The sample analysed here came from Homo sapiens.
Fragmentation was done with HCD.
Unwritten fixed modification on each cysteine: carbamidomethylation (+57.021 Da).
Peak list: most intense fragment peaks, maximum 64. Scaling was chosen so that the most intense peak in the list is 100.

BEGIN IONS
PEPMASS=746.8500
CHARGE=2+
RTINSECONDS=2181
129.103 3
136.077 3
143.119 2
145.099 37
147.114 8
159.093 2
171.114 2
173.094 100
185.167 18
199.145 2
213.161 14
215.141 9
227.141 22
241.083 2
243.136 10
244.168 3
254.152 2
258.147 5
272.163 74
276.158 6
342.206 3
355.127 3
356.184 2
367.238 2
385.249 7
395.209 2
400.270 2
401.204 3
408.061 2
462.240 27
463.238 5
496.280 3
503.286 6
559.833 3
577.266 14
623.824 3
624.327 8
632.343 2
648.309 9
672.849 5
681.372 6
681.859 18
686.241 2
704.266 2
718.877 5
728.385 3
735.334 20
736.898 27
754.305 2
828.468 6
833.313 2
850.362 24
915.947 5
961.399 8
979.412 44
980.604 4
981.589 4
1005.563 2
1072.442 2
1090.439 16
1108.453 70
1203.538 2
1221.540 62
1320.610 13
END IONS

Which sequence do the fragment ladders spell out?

The precursor m/z of 746.8500 at charge 2+ translates to a neutral mass of 1491.685 Da.

y-ion series, C-terminus onward, starting at 19.018 (water plus a proton):
y1 147.114: +128.096 = K
y2 276.158: +129.044 = E
y3 462.240: +186.082 = W
y4 577.266: +115.026 = D
y5 648.309: +71.043 = A
y6 735.334: +87.025 = S
y7 850.362: +115.028 = D
y8 979.412: +129.050 = E
y9 1108.453: +129.041 = E
y10 1221.540: +113.087 = L/I
y11 1320.610: +99.070 = V
Spacing between the final y ion and MH+: 172.08 = a gap that fits A + T (order open)

The b series goes from the N-terminus, and its starting value is a proton (1.007):
b2 173.094: +172.087 = a gap that fits A + T (order open)
b3 272.163: +99.069 = V
b4 385.249: +113.086 = L/I

These steps get as far as (172.087 Da)VLEEDSADWEK, leaving the gaps open. Leu and Ile weigh the same, so both are written L.

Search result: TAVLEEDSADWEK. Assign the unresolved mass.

TA accounts for the 172.087 gap (calc. 172.085).
Calculated mass 1491.673 Da; observed 1491.685 Da.

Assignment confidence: 0.99
Fragment matches: {"y1": 147.114, "y2": 276.158, "y3": 462.240, "y4": 577.266, "y5": 648.309, "y6": 735.334, "y7": 850.362, "y8": 979.412, "y9": 1108.453, "y10": 1221.540, "y11": 1320.610, "b2": 173.094, "b3": 272.163, "b4": 385.249, "y1-18": 129.103, "y2-18": 258.147, "y8-18": 961.399, "y9-18": 1090.439, "y10-18": 1203.538, "b3-18": 254.152, "b4-18": 367.238, "b5-18": 496.280, "a2": 145.099, "a3": 244.168, "AV-28 internal": 143.119, "AV internal": 171.114, "VL-28 internal": 185.167, "VL internal": 213.161, "LE-28 internal": 215.141, "LE internal": 243.136, "VLE internal": 342.206, "imm. W": 159.093}